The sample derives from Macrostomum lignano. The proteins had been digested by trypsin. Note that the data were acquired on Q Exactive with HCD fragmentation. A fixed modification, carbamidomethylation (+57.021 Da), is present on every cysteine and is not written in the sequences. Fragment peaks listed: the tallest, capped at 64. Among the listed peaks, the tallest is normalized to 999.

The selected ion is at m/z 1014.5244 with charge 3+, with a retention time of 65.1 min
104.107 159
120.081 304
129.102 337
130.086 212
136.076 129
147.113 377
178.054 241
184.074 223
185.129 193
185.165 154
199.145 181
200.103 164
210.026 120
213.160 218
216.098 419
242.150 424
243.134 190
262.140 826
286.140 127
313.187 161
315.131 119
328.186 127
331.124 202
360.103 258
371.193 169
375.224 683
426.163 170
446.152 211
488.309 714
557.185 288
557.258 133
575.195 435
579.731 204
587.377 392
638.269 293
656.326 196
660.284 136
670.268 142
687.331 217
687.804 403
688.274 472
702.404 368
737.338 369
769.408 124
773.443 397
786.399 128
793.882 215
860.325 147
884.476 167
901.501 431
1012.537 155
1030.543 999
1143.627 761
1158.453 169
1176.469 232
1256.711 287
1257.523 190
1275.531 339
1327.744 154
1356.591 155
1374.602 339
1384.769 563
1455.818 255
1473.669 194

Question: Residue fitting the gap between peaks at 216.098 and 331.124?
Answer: The separation is 115.026, consistent with aspartate (D) at residue mass 115.027.

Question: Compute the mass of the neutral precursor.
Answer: Multiplying (m/z − 1.00728) by 3 gives a neutral mass of 3040.551 Da.

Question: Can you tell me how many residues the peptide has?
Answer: The peptide is 30 residues long.

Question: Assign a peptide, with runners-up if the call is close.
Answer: SQDDEIGDGTTGVVVLAGALLEQADVLLDK, near certain, 99%

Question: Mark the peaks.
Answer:
y9	1030.543
y2	262.140
y10	1143.627
y4	488.309
y3	375.224
y13	1384.769
b6	688.274
b5	575.195
y8	901.501
internal LAG	242.150
b2	216.098
y7	773.443
y5	587.377
y1	147.113
y6	702.404
b14	1374.602
b13	1275.531
y1-H2O	129.102
b5-H2O	557.185
y11	1256.711
internal DDE	360.103
y14	1455.818
b12	1176.469
internal VL	213.160
y1-NH3	130.086
b4	446.152
b3	331.124
b15	1473.669
internal LA	185.129
internal EI	243.134
b13-H2O	1257.523
internal VV	199.145
b12-H2O	1158.453
internal LEQ	371.193
y8-NH3	884.476
internal QA	200.103
internal LAGA	313.187
b14-H2O	1356.591
y9-H2O	1012.537
y12	1327.744
internal VL-CO	185.165
b8	860.325
b6-H2O	670.268
a6	660.284
internal IGD	286.140
internal DVL	328.186
internal QAD	315.131

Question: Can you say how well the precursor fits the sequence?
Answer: The calculated m/z is 1014.5223, so the error is +2.0 ppm.